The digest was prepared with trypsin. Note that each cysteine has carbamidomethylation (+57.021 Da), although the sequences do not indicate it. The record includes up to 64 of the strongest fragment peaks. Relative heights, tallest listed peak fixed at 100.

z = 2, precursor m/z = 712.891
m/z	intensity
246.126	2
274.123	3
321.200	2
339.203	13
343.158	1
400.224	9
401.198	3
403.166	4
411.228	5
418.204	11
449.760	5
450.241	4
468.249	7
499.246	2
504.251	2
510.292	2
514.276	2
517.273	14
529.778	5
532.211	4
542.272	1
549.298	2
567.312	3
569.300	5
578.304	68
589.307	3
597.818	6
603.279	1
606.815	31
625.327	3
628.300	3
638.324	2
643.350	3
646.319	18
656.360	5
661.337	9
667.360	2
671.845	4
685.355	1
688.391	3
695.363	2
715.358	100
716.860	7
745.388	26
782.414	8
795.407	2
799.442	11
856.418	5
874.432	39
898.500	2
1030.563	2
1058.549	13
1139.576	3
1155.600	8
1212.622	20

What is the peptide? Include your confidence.
LVGPK(+56.03)EVEVGGER (90%)

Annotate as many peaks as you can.
418.20 y(4)
517.27 y(5)
646.32 y(6)
745.39 y(7)
874.43 y(8)
1058.55 y(9)
529.78 y(9)++
1155.60 y(10)
578.30 y(10)++
1212.62 y(11)
606.82 y(11)++
628.30 y(6)-H2O
856.42 y(8)-H2O
569.30 y(10)-H2O++
339.20 int. GPK(+56.03)
468.25 int. GPK(+56.03)E
510.29 int. PK(+56.03)EV

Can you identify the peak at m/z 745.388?
The m/z 745.388 peak is y(7), meaning the last 7 residues (VEVGGER), charge 1+.

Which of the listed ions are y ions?
y4, y5, y6, y7, y8, y9, y10 and y11.